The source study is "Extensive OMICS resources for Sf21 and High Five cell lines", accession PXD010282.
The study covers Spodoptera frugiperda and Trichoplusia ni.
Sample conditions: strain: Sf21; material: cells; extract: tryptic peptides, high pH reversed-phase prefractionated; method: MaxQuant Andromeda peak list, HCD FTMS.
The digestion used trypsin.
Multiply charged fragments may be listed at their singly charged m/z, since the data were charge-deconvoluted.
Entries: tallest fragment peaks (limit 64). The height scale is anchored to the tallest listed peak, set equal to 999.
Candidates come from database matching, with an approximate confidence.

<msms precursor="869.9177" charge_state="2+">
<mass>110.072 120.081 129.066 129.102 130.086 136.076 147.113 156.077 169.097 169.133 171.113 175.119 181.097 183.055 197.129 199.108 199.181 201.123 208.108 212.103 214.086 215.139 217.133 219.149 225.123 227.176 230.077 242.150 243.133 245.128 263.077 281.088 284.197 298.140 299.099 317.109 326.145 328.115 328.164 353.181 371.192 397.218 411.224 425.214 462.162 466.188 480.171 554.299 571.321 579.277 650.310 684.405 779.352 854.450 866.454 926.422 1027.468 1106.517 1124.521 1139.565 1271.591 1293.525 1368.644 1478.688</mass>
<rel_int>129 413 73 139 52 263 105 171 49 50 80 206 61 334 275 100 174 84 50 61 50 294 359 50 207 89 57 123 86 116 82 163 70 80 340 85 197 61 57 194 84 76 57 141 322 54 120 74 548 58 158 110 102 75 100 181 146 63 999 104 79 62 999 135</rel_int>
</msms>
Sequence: ELQPFPTFEALC[Carbamidomethyl]MR [high, 99%]
Chemical formula: C78H119N19O22S2
Calculated mass: 1737.8218 Da
Bonds covered: 11 of 13
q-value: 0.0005
Source protein: Ribosome biogenesis protein BOP1 homolog (LOC118267906, A0A9R0ETG4)
Residues: 463-476
Species: Spodoptera frugiperda
Measured neutral mass: 1737.821 Da
Order taken from the database: E1-L2, C12-M13
Annotated peaks: 120.081 imm F, 171.113 int PT-CO, 175.119 y1, 181.097 int PT-H2O, 199.108 int PT, 215.139 a2, 217.133 int PF-CO, 225.123 b2-H2O, 242.150 int LQ, 243.133 b2, 245.128 int PF, 353.181 b3-H2O, 371.192 b3, 466.188 y3, 579.277 y4, 650.310 y5, 779.352 y6, 926.422 y7, 1027.468 y8, 1106.517 y9-H2O, 1124.521 y9, 1271.591 y10, 1368.644 y11, 1478.688 y12-H2O